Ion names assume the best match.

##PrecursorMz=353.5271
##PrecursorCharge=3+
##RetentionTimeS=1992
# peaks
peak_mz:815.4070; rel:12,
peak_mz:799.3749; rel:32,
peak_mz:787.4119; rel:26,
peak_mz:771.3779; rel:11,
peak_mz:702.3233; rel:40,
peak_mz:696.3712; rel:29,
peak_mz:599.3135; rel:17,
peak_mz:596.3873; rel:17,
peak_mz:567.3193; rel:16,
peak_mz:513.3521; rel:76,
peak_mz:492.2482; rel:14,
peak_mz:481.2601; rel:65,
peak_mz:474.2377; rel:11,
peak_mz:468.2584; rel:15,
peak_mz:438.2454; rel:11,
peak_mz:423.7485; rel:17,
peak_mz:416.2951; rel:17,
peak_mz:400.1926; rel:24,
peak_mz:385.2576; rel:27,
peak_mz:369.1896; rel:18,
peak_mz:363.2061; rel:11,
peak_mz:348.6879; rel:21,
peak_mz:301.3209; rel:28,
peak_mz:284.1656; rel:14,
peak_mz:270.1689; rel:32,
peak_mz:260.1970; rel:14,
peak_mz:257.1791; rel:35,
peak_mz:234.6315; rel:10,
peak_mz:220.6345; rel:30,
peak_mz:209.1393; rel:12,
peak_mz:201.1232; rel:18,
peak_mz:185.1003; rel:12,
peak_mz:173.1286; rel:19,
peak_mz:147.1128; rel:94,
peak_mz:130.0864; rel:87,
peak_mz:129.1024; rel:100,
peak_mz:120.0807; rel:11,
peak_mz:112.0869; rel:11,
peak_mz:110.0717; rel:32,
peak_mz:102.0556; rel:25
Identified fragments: 102.0556 imm E; 112.0869 imm R-17; 129.1024 y1-18; 130.0864 y1-17; 147.1128 y1; 185.1003 b3(2+); 234.6315 b4(2+); 260.1970 y2; 284.1656 b5(2+); 348.6879 b6(2+); 363.2061 y3; 369.1896 b3; 400.1926 b7(2+); 423.7485 y7(2+); 468.2584 b4; 474.2377 y4-18; 481.2601 y8(2+); 492.2482 y4; 567.3193 b5; 696.3712 b6; 771.3779 a7; 799.3749 b7
Proposed peptide: PDRVVECIK
How sure: 99%
Formula: C45H79N13O14S
Monoisotopic mass: 1057.5590 Da
Precursor error: +0.4 ppm
Protein's organism: Mus musculus
Observed mass: 1057.559 Da

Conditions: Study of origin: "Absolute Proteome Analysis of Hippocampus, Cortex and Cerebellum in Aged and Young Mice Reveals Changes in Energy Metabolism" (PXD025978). The sample originates from Mus musculus. The sample: strain: C57BL/10J; extract: SDS lysate, MED FASP LysC and trypsin digest. Protease for the digest: trypsin. Instrument used: Q Exactive HF. Fragmentation used: HCD.